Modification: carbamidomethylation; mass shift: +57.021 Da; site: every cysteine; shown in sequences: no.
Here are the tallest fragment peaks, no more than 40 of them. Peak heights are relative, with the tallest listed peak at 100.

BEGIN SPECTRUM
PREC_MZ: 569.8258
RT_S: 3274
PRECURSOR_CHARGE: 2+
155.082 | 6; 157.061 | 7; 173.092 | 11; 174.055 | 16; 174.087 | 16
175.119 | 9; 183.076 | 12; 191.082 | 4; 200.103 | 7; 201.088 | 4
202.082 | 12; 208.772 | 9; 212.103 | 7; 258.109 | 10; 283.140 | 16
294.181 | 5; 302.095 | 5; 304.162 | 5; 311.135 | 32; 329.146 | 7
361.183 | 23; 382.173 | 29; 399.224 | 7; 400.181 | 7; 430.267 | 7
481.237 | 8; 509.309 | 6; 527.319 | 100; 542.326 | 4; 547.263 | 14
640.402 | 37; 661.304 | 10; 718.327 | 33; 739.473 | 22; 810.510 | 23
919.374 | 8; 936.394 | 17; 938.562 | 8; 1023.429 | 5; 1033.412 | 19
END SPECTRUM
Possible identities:
* EAGAAVLPPVSK | 0.99
Cleavages seen: 7 of 11 | Protein match: Malolactic enzyme (BSQ49_01295, A0A3S6QM08) | Protein positions: 486-497 | Order not shown by the fragments: E1-A2, P9-K12
Peak identities: 173.092 -> a2, 183.076 -> b2-H2O, 200.103 -> int AGA, 201.088 -> b2, 258.109 -> b3, 294.181 -> int PPV, 311.135 -> b4-H2O, 329.146 -> b4, 382.173 -> b5-H2O, 400.181 -> b5, 430.267 -> y4, 481.237 -> b6-H2O, 509.309 -> y5-H2O, 527.319 -> y5, 640.402 -> y6, 739.473 -> y7, 810.510 -> y8, 938.562 -> y10

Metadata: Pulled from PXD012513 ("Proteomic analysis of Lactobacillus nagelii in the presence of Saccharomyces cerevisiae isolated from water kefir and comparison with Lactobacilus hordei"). Sample conditions: organism: Liquorilactobacillus hordei; strain: TMW 1.1822; material: whole culture cells; treatment: none (single culture); time: 10 hour; medium: water kefir medium. Proteins were subjected to digestion with trypsin. These are HCD spectra acquired on Q Exactive HF.